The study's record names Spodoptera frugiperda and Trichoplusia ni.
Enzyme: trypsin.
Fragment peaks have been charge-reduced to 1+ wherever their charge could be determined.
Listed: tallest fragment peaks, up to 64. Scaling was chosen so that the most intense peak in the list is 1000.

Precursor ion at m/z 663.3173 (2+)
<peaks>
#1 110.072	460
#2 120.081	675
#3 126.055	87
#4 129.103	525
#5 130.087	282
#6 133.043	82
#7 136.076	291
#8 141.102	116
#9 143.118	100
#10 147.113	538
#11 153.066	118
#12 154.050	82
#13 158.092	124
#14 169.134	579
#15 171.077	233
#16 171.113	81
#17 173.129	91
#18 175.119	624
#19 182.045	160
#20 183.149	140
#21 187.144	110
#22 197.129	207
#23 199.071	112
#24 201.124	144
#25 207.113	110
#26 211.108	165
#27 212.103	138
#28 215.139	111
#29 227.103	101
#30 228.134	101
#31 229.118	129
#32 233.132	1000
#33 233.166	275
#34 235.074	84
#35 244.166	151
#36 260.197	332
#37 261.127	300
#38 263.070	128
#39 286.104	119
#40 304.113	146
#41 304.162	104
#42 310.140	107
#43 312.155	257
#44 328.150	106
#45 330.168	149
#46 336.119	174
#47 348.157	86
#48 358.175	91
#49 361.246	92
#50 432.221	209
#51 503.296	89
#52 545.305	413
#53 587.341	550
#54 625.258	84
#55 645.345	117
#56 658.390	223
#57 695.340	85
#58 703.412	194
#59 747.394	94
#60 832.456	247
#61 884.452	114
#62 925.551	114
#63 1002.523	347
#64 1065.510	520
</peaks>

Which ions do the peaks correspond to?
- y1 +K, 147.11
- y2 +I, 260.20
- y3 +T, 361.25
- y5 +PE, 587.34
- y9, 1065.51
- b2 +M[Oxidation]I, 261.13
- b3 +S, 348.16
- y1-H2O, 129.10
- y1-NH3, 130.09
- b2-CH4SO, 197.13
- a2, 233.13
- int PET-H2O, 310.14
- int PET, 328.15
- immonium F, 120.08

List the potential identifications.
M[Oxidation]ISFEDPETIK (99%)

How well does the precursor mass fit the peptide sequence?
That is an error of -1.5 ppm, since the calculated m/z is 663.3183.

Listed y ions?
y1, y2, y3, y5 and y9.